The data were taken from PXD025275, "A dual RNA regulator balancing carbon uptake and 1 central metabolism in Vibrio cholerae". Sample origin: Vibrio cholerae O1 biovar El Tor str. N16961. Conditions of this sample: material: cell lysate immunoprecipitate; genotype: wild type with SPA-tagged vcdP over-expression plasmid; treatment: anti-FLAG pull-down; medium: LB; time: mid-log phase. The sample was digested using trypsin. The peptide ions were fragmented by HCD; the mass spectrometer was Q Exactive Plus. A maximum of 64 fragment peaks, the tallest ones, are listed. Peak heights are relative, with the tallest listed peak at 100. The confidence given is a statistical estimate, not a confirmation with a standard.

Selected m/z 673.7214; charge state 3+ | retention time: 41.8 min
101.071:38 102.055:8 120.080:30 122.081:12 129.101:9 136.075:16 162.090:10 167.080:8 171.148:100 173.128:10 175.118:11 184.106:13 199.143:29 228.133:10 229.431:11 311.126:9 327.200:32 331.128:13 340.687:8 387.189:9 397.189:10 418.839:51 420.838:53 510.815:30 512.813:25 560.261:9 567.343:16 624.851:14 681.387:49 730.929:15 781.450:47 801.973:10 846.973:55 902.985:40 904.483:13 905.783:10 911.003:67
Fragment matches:
y1	175.118
y10 2+	567.343
y11 2+	624.851
y12 2+	681.387
y13 2+	730.929
y14 2+	781.450
y15 2+	846.973
y16 2+	911.003
b2	199.143
b3	327.200
y8-NH3	904.483
a2	171.148
int(VQ)	228.133
immonium Q	101.071
immonium F	120.080
Proposed sequence: VVQMTVIDVLATGFTLRR (fairly confident, 90%)
Mods: none | Elemental formula: C90H155N25O25S | Intensity explained: 59% | Species: Vibrio cholerae | Neutral mass: 2018.142 Da